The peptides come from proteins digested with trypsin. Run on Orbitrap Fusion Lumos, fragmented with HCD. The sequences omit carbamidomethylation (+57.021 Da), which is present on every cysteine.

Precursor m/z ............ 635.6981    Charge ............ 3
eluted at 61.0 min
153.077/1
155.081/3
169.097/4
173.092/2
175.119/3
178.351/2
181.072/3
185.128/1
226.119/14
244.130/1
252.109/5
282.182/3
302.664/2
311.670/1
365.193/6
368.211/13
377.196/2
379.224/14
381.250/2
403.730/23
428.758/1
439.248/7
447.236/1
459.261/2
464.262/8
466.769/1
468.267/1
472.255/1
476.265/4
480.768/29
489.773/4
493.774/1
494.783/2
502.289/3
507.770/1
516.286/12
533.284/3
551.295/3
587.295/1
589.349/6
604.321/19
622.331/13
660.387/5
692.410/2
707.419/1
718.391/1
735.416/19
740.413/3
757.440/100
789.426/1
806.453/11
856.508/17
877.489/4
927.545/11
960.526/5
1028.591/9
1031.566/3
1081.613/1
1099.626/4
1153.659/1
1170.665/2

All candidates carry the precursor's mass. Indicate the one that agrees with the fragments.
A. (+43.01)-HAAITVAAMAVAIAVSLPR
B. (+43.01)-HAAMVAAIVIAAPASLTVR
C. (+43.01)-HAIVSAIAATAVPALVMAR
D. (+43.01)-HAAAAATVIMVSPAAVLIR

C, that is, (+43.01)-HAIVSAIAATAVPALVMAR. Number of matched b and y ions: 4 for A, 3 for B, 27 for C and 3 for D.

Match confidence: very likely, 85%
Fragment matches:
| m/z | ion |
|---|---|
| 153.077 | a1+ |
| 155.081 | int(AT-H2O) |
| 169.097 | int(PA) |
| 173.092 | int(AT) |
| 175.119 | y1+ |
| 181.072 | b1+ |
| 185.128 | int(AI) |
| 226.119 | int(AAT-H2O) |
| 244.130 | int(AAT) |
| 252.109 | b2+ |
| 282.182 | int(PAL) |
| 302.664 | b6-H2O++ |
| 311.670 | b6++ |
| 365.193 | b3+ |
| 368.211 | b7++ |
| 377.196 | y3+ |
| 379.224 | y7++ |
| 381.250 | int(VPAL) |
| 403.730 | b8++ |
| 428.758 | y8++ |
| 439.248 | b9++ |
| 464.262 | b4+ |
| 476.265 | y4+ |
| 480.768 | b10-H2O++ |
| 489.773 | b10++ |
| 516.286 | b11-H2O++ |
| 533.284 | b5-H2O+ |
| 551.295 | b5+ |
| 589.349 | y5+ |
| 604.321 | b6-H2O+ |
| 622.331 | b6+ |
| 660.387 | y6+ |
| 707.419 | a7+ |
| 735.416 | b7+ |
| 740.413 | y7-NH3+ |
| 757.440 | y7+ |
| 806.453 | b8+ |
| 856.508 | y8+ |
| 877.489 | b9+ |
| 927.545 | y9+ |
| 960.526 | b10-H2O+ |
| 1028.591 | y10+ |
| 1031.566 | b11-H2O+ |
| 1081.613 | y11-H2O+ |
| 1099.626 | y11+ |
| 1170.665 | y12+ |